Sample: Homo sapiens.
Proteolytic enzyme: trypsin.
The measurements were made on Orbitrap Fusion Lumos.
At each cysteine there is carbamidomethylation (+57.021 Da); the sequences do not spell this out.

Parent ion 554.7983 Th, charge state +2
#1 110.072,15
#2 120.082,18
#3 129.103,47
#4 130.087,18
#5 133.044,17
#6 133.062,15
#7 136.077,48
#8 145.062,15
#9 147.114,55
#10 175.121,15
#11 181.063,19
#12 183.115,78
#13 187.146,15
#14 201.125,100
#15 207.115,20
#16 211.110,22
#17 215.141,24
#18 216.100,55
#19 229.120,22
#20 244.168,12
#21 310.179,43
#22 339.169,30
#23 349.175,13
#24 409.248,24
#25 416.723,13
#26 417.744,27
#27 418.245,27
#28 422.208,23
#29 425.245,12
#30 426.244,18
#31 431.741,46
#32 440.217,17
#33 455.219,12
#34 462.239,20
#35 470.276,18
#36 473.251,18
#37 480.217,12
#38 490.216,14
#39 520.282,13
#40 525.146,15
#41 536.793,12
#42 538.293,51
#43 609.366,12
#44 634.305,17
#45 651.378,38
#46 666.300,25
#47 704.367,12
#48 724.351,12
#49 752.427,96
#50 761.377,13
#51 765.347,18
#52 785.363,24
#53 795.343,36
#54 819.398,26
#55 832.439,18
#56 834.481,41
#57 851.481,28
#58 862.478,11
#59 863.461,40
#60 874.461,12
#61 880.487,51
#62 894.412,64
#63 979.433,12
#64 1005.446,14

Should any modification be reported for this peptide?
No, nothing to report.

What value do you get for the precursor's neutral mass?
Mass (neutral) 1107.582 Da, computed as (m/z − 1.00728) × 2.

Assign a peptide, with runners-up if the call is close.
EVQTIEVYK, probability 0.99

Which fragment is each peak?
- y1-H2O, 129.10
- y1-NH3, 130.09
- imm. Y, 136.08
- y1, 147.11
- int. TI-CO, 187.15
- a2, 201.13
- b2-H2O, 211.11
- int. TI, 215.14
- b2, 229.12
- y2, 310.18
- b3-H2O, 339.17
- y3, 409.25
- y7-H2O++, 431.74
- b4-H2O, 440.22
- y4-H2O, 520.28
- y4, 538.29
- y5, 651.38
- y6, 752.43
- y7-H2O, 862.48
- y7-NH3, 863.46
- y7, 880.49
Likely interfering peptide: AGCDEIWEK (2+), giving y3 462.24, y5 704.37, y6 819.40, y7 979.43